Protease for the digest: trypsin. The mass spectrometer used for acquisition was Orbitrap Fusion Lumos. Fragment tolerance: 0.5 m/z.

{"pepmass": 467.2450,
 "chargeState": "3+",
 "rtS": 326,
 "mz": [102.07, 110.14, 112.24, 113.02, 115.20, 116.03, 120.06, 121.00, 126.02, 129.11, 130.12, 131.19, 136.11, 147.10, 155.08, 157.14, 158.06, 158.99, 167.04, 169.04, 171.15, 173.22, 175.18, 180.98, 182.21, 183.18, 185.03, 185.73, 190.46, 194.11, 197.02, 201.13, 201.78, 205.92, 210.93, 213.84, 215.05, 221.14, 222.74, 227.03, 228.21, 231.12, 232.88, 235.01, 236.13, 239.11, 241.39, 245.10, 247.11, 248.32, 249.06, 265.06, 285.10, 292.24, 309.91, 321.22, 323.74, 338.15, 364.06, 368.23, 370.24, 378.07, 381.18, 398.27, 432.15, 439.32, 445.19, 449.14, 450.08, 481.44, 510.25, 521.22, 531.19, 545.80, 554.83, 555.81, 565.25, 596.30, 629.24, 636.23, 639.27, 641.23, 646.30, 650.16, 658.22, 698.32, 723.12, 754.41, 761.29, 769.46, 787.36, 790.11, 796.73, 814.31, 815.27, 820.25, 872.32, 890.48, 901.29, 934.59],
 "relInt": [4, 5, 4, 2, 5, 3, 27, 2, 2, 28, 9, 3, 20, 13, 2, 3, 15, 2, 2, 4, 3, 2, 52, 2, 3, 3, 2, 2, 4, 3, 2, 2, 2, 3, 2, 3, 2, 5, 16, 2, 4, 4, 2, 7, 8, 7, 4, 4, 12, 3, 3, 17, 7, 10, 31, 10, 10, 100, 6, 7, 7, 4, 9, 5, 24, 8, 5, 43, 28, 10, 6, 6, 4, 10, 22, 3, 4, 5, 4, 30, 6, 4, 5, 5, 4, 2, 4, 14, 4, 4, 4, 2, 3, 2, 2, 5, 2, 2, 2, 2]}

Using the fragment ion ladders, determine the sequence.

The precursor's neutral mass is 1398.713 Da, given m/z 467.2450 and charge 3+.

From a start of water plus a proton (19.018), the y ions read from the C-terminal end:
y1 147.10: +128.08 = K/Q
y2 309.91: +162.81 = Y
y ion 639.27: +329.36 = a gap (residues unknown)
y ion 754.41: +115.14 = D
y ion 901.29: +146.88 = F
Subtract the last y ion from the whole peptide (MH+): 498.43 = a gap (residues unknown)

From the N-terminus, the b series, with one proton (1.007) as its origin:
b2 285.10: +284.09 = a gap that could be F + H, or H + M(+15.99), or K/Q + R
b3 398.27: +113.17 = L/I
b5 646.30: +248.03 = a gap that could be F + T, or M(+15.99) + T
b6 761.29: +114.99 = D
b7 890.48: +129.19 = E

Joining the ladders at b 398.27 and y 901.29: 101.17 = T
Joining the ladders at b 890.48 and y 309.91: 200.34 = a gap that could be A + E, or L/I + S, or T + V

These steps get as far as {284.09}LTFDE{200.34}Y(K/Q), leaving the gaps open. L is written for L/I.

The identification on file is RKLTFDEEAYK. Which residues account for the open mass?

- RK: calculated 284.196, observed 284.09
- EA: calculated 200.080, observed 200.34
The whole peptide comes to 1398.714 Da, against 1398.713 measured.

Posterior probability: 99%
Assigned peaks:
mz,ion
120.06,immonium F
129.11,a1 or y1-H2O
136.11,immonium Y
147.10,y1
285.10,b2
292.24,y2-H2O
309.91,y2
323.74,b5++
370.24,a3
381.18,y3 or b6++
398.27,b3
481.44,b4-H2O
545.80,b9++
639.27,y5
646.30,b5
754.41,y6
761.29,b6
890.48,b7
901.29,y7